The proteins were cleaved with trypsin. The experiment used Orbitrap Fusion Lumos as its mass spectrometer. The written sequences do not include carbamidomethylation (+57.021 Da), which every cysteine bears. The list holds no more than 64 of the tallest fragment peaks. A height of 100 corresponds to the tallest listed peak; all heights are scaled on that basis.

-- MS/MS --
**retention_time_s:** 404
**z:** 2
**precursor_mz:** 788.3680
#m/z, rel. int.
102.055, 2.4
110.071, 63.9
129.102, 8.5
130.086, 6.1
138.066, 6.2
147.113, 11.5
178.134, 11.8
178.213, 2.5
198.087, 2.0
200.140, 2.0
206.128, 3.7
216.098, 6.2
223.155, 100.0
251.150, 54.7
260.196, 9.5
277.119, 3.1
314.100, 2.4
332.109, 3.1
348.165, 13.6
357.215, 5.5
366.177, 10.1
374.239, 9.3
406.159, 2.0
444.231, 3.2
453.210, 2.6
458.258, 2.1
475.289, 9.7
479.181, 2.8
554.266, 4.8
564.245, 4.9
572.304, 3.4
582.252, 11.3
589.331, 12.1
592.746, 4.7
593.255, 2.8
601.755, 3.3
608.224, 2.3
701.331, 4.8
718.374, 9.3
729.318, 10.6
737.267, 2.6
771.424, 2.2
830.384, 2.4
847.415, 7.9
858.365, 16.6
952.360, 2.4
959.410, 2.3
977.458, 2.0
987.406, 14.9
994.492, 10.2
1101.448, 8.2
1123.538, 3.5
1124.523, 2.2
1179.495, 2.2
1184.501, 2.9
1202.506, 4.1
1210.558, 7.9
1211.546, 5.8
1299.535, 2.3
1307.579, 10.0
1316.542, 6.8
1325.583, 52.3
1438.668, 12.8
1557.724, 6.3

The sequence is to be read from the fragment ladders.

The precursor appears at m/z 788.3680 with charge 2+; its neutral mass is 1574.721 Da.

The y series is read from the C-terminus and starts from water plus a proton (19.018):
y1 147.113: +128.095 = K
y2 260.196: +113.083 = L/I
y3 374.239: +114.043 = N
y4 475.289: +101.050 = T
y5 589.331: +114.042 = N
y6 718.374: +129.043 = E
y7 847.415: +129.041 = E
y8 994.492: +147.077 = F
y9 1123.538: +129.046 = E
y10 1210.558: +87.020 = S
y11 1325.583: +115.025 = D
y12 1438.668: +113.085 = L/I
MH+ minus the last y ion: 137.06 = H

b ions: N-terminus first, starting mass one proton (1.007):
b2 251.150: +250.143 = a gap, perhaps H + L/I
b3 366.177: +115.027 = D
b4 453.210: +87.033 = S
b5 582.252: +129.042 = E
b6 729.318: +147.066 = F
b7 858.365: +129.047 = E
b8 987.406: +129.041 = E
b9 1101.448: +114.042 = N
b10 1202.506: +101.058 = T
b11 1316.542: +114.036 = N
Subtracting water and the last b ion from MH+: 241.18 = a gap, perhaps K + L/I

HIDSEFEENTNLK is the matched peptide, and its calculated mass is 1574.721 Da. The steps do not tell L from I, so the letters chosen there are not shown by the ladders.

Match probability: 99%
Peak assignments: 223.155 = a2 | 110.071 = immonium H | 251.150 = b2 | 1325.583 = y11 | 858.365 = b7 | 987.406 = b8 | 348.165 = b3-H2O | 1438.668 = y12 | 589.331 = y5 | 147.113 = y1 | 582.252 = b5 | 729.318 = b6 | 994.492 = y8 | 366.177 = b3 | 1307.579 = y11-H2O | 475.289 = y4 | 260.196 = y2 | 718.374 = y6 | 374.239 = y3 | 129.102 = y1-H2O | 1101.448 = b9 | 847.415 = y7 | 1210.558 = y10 | 1316.542 = b11 | 216.098 = int NT | 130.086 = y1-NH3 | 357.215 = y3-NH3 | 564.245 = b5-H2O | 592.746 = b10-H2O^2 | 1202.506 = b10 | 1123.538 = y9 | 572.304 = y5-NH3 | 601.755 = b10^2 | 277.119 = int EF | 332.109 = int DSE | 1184.501 = b10-H2O | 479.181 = int DSEF | 453.210 = b4 | 314.100 = int DSE-H2O | 830.384 = y7-NH3 | 102.055 = immonium E | 959.410 = a8 | 458.258 = y4-NH3 | 198.087 = int NT-H2O | 406.159 = int EFE | 977.458 = y8-NH3